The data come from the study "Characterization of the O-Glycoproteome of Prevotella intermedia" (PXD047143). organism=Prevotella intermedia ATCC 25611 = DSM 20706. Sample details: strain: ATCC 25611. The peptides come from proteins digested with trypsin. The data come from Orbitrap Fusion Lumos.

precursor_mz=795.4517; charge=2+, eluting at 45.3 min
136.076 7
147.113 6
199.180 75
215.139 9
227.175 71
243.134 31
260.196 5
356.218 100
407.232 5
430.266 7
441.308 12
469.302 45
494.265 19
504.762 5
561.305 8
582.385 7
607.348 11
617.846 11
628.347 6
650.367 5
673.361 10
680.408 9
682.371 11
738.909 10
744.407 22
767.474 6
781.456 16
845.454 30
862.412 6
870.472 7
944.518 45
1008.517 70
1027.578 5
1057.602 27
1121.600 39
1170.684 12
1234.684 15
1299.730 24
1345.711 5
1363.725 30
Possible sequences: {"IIELIYTHLSM(ox)IK": 0.99}
Modified residues: oxidation on M11
Elemental formula: C74H124N16O20S
Monoisotopic mass: 1588.8899 Da
Intensity explained: 96%
Bond coverage: 12 of 12
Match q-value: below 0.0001
Neutral mass: 1588.889 Da
Annotation: 136.076 is imm(Y), 147.113 is y1, 199.180 is a2, 215.139 is int(IE-CO), 227.175 is b2, 243.134 is int(IE), 260.196 is y2, 356.218 is b3, 407.232 is y3, 430.266 is y4-CH4SO, 441.308 is a4, 469.302 is b4, 494.265 is y4, 504.762 is y8++, 561.305 is y9++, 582.385 is b5, 607.348 is y5, 617.846 is y10++, 650.367 is y11-CH4SO++, 673.361 is y11-H2O++, 680.408 is y6-CH4SO, 682.371 is y11++, 738.909 is y12++, 744.407 is y6, 781.456 is y7-CH4SO, 845.454 is y7, 944.518 is y8-CH4SO, 1008.517 is y8, 1057.602 is y9-CH4SO, 1121.600 is y9, 1170.684 is y10-CH4SO, 1234.684 is y10, 1299.730 is y11-CH4SO, 1345.711 is y11-H2O, 1363.725 is y11